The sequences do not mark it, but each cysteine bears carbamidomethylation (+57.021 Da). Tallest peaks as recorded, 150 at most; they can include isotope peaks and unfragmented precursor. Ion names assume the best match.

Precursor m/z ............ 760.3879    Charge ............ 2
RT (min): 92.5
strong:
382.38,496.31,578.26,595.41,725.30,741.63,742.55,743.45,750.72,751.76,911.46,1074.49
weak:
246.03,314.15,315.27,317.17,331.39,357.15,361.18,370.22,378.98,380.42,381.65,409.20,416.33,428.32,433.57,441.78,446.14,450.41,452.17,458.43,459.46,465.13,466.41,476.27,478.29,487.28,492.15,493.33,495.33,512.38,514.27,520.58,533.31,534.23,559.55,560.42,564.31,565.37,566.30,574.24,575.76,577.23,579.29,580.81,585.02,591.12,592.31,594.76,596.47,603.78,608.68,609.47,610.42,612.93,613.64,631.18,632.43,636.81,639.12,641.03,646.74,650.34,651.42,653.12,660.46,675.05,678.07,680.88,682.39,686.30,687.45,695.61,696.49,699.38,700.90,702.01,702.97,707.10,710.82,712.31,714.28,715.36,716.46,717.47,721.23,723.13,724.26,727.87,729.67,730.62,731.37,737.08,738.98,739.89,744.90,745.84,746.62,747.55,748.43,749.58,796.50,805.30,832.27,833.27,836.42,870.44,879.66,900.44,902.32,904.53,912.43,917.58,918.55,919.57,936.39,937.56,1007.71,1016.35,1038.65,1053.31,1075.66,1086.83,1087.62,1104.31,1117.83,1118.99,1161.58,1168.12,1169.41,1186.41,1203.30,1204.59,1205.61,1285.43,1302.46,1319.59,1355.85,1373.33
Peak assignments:
315.27	b_3
317.17	y_3
416.33	y_4
446.14	b_4
487.28	y_5
650.34	y_6
660.46	y_11^2
751.76	p-H2O^2
870.44	b_7
911.46	y_8
912.43	y_8+i
1016.35	b_8-NH3
1074.49	y_9
1075.66	y_9+i
1186.41	b_10-NH3
1205.61	y_10
1319.59	y_11
Candidates:
* VTNMYFNYAVVAK: almost certain
Modifications: none | Elemental formula: C71H106N16O19S | Error: +4.7 ppm | Taxon: Saccharomyces cerevisiae | Neutral mass: 1518.761 Da | Order taken from the database: V1-T2, F6-N7, V11-K13

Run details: Species: Saccharomyces cerevisiae. Recorded for this sample: run type: fraction series; material: daughter cells; time: one synchronized cell cycle from virgin G1 cells; fraction: 22. Protein cleavage by trypsin. What were the spectra measured on? LTQ Orbitrap. Low-resolution MS/MS; allow 0.5 m/z on fragment masses.